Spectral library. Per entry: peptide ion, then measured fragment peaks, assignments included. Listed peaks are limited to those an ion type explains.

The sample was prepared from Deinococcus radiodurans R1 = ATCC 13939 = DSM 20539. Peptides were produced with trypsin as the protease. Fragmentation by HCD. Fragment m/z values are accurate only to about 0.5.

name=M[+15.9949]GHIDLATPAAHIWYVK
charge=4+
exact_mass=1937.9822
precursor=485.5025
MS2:
229.24 [1874] y(2)-NH3
246.20 [1812] y(2)
342.55 [2555] b(6) 2+
494.35 [2039] y(8) 2+
542.91 [9999] y(9) 2+
570.33 [7978] b(5)
571.40 [2240] b(5) isotope
595.40 [3616] y(4)
683.45 [5181] b(6)
754.48 [3673] b(7)
916.66 [2894] y(7)
//
Confidence: very high, 99%